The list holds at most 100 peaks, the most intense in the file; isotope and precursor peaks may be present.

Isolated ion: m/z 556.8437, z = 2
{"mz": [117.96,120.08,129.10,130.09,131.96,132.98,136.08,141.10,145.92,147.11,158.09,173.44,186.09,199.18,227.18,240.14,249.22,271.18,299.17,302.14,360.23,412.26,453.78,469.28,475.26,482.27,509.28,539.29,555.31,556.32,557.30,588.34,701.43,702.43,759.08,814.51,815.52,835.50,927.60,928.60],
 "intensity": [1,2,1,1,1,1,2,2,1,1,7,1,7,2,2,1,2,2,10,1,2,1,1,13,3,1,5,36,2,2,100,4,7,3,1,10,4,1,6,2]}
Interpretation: NALLLLDNVK
How sure: 99%
Formula: C50H89N13O15
Theoretical neutral mass: 1111.6601 Da
Mass error: +11.4 ppm
Intensity explained: 30%
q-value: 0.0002
Measured neutral mass: 1111.673 Da
Fragment ions: 129.10 -> y1-H2O, 130.09 -> y1-NH3, 147.11 -> y1, 158.09 -> a2, 186.09 -> b2, 199.18 -> int(LL-CO), 227.18 -> int(LL), 271.18 -> a3, 299.17 -> b3, 360.23 -> y3, 412.26 -> b4, 475.26 -> y4, 588.34 -> y5, 701.43 -> y6, 702.43 -> y6 13C, 814.51 -> y7, 815.52 -> y7 13C, 927.60 -> y8, 928.60 -> y8 13C

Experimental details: The digesting enzyme was trypsin. Spectra were acquired by HCD fragmentation; the instrument was Orbitrap Fusion.